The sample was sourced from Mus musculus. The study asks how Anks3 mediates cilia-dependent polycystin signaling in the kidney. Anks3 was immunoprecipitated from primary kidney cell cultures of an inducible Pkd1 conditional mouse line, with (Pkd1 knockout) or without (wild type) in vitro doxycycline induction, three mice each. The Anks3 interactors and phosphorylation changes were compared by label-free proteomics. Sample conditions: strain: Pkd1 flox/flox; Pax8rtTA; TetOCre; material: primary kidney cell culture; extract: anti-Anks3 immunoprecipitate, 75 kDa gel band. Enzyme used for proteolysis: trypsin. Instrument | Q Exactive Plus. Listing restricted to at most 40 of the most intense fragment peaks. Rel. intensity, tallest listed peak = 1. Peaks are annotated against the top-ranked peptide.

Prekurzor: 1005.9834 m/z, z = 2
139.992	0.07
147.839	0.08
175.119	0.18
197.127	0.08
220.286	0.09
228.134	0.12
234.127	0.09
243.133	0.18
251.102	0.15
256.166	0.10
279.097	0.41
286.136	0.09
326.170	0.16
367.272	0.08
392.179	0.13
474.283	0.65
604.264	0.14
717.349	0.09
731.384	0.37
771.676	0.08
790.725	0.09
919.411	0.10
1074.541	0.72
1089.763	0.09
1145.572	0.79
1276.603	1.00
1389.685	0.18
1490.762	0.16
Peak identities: 175.119: y1+, 474.283: y3+, 731.384: y6+, 1074.541: y9+, 1145.572: y10+, 1276.603: y11+, 1389.685: y12+, 1490.762: y13+, 279.097: b2+, 392.179: b3+, 604.264: b5-H2O+, 717.349: b6-H2O+, 919.411: b8-H2O+, 251.102: a2+, 243.133: int(LE)
Possible sequences:
#1 DYLETLMASQQAADWIR 99%
Monoisotopic mass: 2009.9517 Da | Mass error: +0.3 ppm | Intensity explained: 81% | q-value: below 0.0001 | Taxon: Mus musculus | Order not shown by the fragments: D1-Y2, S9-Q11, A12-D14, W15-I16